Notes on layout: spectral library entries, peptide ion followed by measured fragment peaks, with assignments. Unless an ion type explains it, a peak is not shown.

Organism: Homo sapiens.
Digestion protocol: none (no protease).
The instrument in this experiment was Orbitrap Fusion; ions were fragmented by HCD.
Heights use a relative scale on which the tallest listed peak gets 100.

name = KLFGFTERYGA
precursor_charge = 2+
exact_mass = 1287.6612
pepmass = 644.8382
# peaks
101.107; 6 (a1)
102.055; 11 (immonium E)
120.080; 28 (immonium F)
136.076; 7 (immonium Y)
203.103; 3 (internal TE-CO)
205.097; 4 (internal FG)
224.176; 10 (b2-H2O)
231.097; 5 (internal TE)
242.186; 13 (b2)
306.145; 4 (internal GFT)
371.244; 6 (b3-H2O)
389.255; 5 (b3)
449.215; 4 (y4-NH3)
466.241; 11 (y4)
595.286; 8 (y5)
636.328; 7 (precursor-NH3^2)
696.333; 15 (y6)
843.401; 13 (y7)
900.422; 53 (y8)
1030.463; 4 (y9-NH3)
1047.490; 100 (y9)
1160.575; 34 (y10)
1161.577; 43 (y10 M+1)
$$$$
Confidence: confident, 99%

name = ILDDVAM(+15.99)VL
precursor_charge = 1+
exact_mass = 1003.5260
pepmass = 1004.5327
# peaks
199.180; 19 (a2)
227.175; 11 (b2)
286.140; 9 (internal DVA)
318.148; 22 (internal VAM(+15.99))
330.130; 19 (internal DDV)
342.202; 7 (b3)
344.145; 24 (internal LDD)
401.167; 18 (internal DDVA)
433.175; 8 (internal DVAM(+15.99))
443.214; 15 (internal LDDV)
449.243; 7 (y4)
457.229; 16 (b4)
556.298; 9 (b5)
627.335; 16 (b6)
710.372; 9 (b7-CH4SO)
756.359; 6 (b7-H2O)
760.355; 8 (y7-H2O)
774.370; 28 (b7)
809.441; 8 (b8-CH4SO)
873.439; 100 (b8)
940.537; 18 (precursor-CH4SO)
986.529; 15 (precursor-H2O)
$$$$
Confidence: confident, 99%

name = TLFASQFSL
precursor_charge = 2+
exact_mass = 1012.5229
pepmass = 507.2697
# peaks
84.044; 6 (immonium Q-NH3)
86.096; 100 (immonium L/I)
101.071; 6 (immonium Q)
120.081; 32 (immonium F)
132.102; 20 (y1)
187.144; 25 (a2)
191.118; 3 (internal FA-CO)
197.128; 3 (b2-H2O)
201.124; 4 (y2-H2O)
215.139; 12 (b2)
216.098; 3 (internal SQ)
219.113; 4 (internal FA)
219.134; 16 (y2)
362.209; 4 (b3)
433.246; 3 (b4)
581.294; 2 (y5)
630.327; 3 (b6-H2O)
648.339; 4 (b6)
781.392; 7 (y7-H2O)
795.408; 5 (b7)
799.402; 4 (y7)
864.427; 4 (b8-H2O)
882.440; 3 (b8)
$$$$
Confidence: confident, 99%